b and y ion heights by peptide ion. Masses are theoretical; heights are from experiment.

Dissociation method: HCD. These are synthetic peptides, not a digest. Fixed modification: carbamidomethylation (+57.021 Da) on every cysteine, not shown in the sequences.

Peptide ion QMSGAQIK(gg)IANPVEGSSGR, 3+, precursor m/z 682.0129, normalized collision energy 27
[
175.119,2 (y1)
232.140,2 (y2)
260.106,9 (b2)
319.172,4 (y3)
347.138,3 (b3)
394.698,51 (y8++)
406.204,4 (y4)
451.720,6 (y9++)
463.226,32 (y5)
475.197,5 (b5)
592.269,58 (y6)
603.255,4 (b6)
664.849,12 (y12++)
691.337,17 (y7)
716.340,7 (b7)
721.392,7 (y13++)
785.421,2 (y14++)
788.390,100 (y8)
820.939,1 (y15++)
849.450,5 (y16++)
892.966,13 (y17++)
902.433,36 (y9)
958.477,5 (b8)
973.470,34 (y10)
1086.554,16 (y11)
1142.599,3 (b10)
1328.692,4 (y12)
]

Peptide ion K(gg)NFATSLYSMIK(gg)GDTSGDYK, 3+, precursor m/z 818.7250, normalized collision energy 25
[
147.113,9 (y1)
310.176,35 (y2)
357.188,12 (b2)
542.749,30 (y9++)
575.294,12 (b4)
599.291,25 (y10++)
670.304,24 (y6)
708.327,22 (y12++)
789.859,17 (y13++)
806.911,20 (b12++)
842.353,100 (y8)
876.457,17 (b7)
940.441,18 (y16++)
975.959,14 (y17++)
1039.521,21 (b8)
1049.494,30 (y18++)
1073.000,15 (b18++)
1084.491,61 (y9)
1126.553,15 (b9)
1154.531,11 (b19++)
1197.575,27 (y10)
1257.593,12 (b10)
1370.677,23 (b11)
]

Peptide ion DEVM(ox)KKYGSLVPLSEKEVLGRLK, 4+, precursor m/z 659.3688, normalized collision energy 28
[
147.113,10 (y1)
245.077,36 (b2)
260.197,3 (y2)
344.145,8 (b3)
407.761,4 (y7++)
455.721,5 (b7++)
456.945,20 (y12+++)
471.808,6 (y8++)
473.319,13 (y4)
484.231,2 (b8++)
491.181,3 (b4)
536.330,2 (y9++)
579.846,9 (y10++)
584.289,5 (b10++)
586.404,17 (y5)
630.035,2 (y17+++)
633.824,14 (b11++)
636.388,5 (y11++)
650.668,7 (b17+++)
672.733,3 (y18+++)
682.350,3 (b12++)
683.691,5 (b18+++)
684.914,100 (y12++)
715.432,4 (y19+++)
721.385,4 (b19+++)
734.448,8 (y13++)
738.892,5 (b13++)
747.371,3 (b6)
764.443,9 (y20+++)
782.408,2 (b14++)
790.990,2 (y14++)
797.466,14 (y21+++)
814.515,15 (y7)
834.506,4 (y15++)
846.929,7 (b15++)
863.017,5 (y16++)
]

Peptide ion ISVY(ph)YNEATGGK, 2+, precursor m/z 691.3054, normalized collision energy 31
[
147.113,5 (y1)
201.123,22 (b2)
204.134,6 (y2)
261.156,17 (y3)
300.192,3 (b3)
362.203,23 (y4)
433.241,22 (y5)
543.221,7 (b4)
562.283,11 (y6)
591.247,47 (y10++)
634.763,21 (y11++)
676.326,27 (y7)
839.389,60 (y8)
1082.419,100 (y9)
1181.487,24 (y10)
1268.520,26 (y11)
]

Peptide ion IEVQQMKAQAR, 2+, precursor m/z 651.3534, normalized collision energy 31
[
175.119,12 (y1)
243.134,83 (b2)
246.156,4 (y2)
342.202,17 (b3)
374.215,8 (y3)
416.727,8 (y7++)
445.252,33 (y4)
470.261,8 (b4)
480.756,29 (y8++)
530.290,100 (y9++)
573.347,33 (y5)
594.811,50 (y10++)
598.320,8 (b5)
704.387,46 (y6)
729.360,4 (b6)
832.446,71 (y7)
960.504,46 (y8)
1059.573,29 (y9)
1188.615,4 (y10)
]

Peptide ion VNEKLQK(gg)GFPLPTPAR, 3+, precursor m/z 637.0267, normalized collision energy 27
[
175.119,2 (y1)
214.119,10 (b2)
271.158,8 (y5++)
343.161,4 (b3)
343.209,5 (y3)
376.227,14 (y7++)
444.257,2 (y4)
449.761,3 (y8++)
471.256,2 (b4)
477.772,3 (b7++)
478.272,1 (y9++)
506.283,2 (b8++)
541.309,86 (y5)
579.817,14 (b9++)
584.340,5 (b5)
599.341,4 (y10++)
628.343,3 (b10++)
654.393,10 (y6)
684.885,8 (b11++)
712.399,9 (b6)
719.912,2 (y12++)
751.446,100 (y7)
783.959,5 (y13++)
848.481,6 (y14++)
898.515,7 (y8)
905.502,9 (y15++)
954.537,3 (b7)
955.536,9 (y9)
1011.558,4 (b8)
1158.627,17 (b9)
]

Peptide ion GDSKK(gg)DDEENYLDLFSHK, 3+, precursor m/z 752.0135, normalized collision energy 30
[
147.113,9 (y1)
173.056,8 (b2)
284.172,22 (y2)
316.182,2 (y5++)
371.204,24 (y3)
430.237,5 (y7++)
495.212,5 (b8++)
511.769,9 (y8++)
518.272,27 (y4)
559.733,13 (b9++)
568.790,5 (y9++)
616.755,19 (b10++)
631.356,31 (y5)
633.312,2 (y10++)
698.287,25 (b11++)
745.348,7 (b6)
746.383,100 (y6)
754.829,4 (b12++)
812.342,8 (b13++)
812.860,6 (y13++)
859.467,81 (y7)
933.929,4 (y14++)
989.417,11 (b8)
1022.531,29 (y8)
1118.460,14 (b9)
1136.573,17 (y9)
1232.503,9 (b10)
1265.616,4 (y10)
]